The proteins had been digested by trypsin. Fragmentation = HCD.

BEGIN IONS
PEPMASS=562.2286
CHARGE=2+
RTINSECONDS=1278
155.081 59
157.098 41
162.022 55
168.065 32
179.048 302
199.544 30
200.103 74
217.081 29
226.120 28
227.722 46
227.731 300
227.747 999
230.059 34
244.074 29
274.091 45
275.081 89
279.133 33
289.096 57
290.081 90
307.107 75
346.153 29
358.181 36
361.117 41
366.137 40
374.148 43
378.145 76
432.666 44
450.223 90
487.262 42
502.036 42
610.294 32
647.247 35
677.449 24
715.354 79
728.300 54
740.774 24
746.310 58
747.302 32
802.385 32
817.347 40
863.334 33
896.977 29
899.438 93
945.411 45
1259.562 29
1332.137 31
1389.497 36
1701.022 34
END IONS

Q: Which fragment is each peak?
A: 179.048 y1; 275.081 b2; 289.096 y2-18; 290.081 y2-17; 307.107 y2; 346.153 a3; 361.117 y3-17; 374.148 b3; 378.145 y3; 647.247 b6; 728.300 b7-18; 746.310 b7; 817.347 b8; 945.411 b9

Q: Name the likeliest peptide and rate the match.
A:
  C(cam)NVSEGVAQC(cam)	confident

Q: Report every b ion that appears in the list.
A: b2, b3, b6, b7, b8 and b9.

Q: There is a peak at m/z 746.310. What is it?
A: The peak at m/z 746.310 comes from b7, that is, the first 7 residues (CNVSEGV), charge 1+.